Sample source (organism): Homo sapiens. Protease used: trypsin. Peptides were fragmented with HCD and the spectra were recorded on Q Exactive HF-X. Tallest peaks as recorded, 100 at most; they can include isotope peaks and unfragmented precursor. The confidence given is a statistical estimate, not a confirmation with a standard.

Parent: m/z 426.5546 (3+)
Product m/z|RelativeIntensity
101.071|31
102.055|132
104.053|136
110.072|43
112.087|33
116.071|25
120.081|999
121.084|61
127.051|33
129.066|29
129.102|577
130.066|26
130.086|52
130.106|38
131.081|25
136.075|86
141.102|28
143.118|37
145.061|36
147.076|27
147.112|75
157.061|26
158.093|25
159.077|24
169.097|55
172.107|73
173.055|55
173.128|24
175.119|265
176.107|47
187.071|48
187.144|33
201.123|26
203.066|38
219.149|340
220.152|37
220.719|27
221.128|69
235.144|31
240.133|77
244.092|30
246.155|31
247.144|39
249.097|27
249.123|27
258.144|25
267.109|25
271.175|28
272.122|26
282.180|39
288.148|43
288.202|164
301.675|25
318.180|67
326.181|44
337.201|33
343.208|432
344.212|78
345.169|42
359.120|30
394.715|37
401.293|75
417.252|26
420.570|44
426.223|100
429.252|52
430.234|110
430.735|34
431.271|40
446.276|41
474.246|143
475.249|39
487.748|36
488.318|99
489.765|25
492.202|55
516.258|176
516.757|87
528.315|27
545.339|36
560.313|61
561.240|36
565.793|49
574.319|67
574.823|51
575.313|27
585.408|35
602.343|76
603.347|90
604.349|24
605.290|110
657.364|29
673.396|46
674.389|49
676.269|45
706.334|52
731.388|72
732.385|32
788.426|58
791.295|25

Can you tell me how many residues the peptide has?
11 residues long.

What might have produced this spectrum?
FVGDADLERQK, confident

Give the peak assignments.
immonium Q at 101.071, immonium E at 102.055, immonium R-NH3 at 112.087, immonium F at 120.081, immonium F isotope at 121.084, y1-H2O at 129.102, y1-NH3 at 130.086, y1-H2O isotope at 130.106, y1 at 147.112, a2 at 219.149, a2 isotope at 220.152, GDA internal at 244.092, b2 at 247.144, y2-NH3 at 258.144, VGD internal at 272.122, y5^2 at 337.201, GDAD internal at 359.120, y6^2 at 394.715, y7^2 at 430.234, y7^2 isotope at 430.735, y3 at 431.271, y8^2 at 487.748, y9^2 at 516.258, y9^2 isotope at 516.757, y4 at 560.313, y10^2 at 565.793, y5 at 673.396, y6 at 788.426
Looks chimeric with: KGLFVEKMPAR (3+), giving y1 at 175.119, y2 at 246.155, y3 at 343.208, b4 at 446.276, y4 at 474.246, b5 at 545.339, y5 at 602.343, b6 at 674.389, y6 at 731.388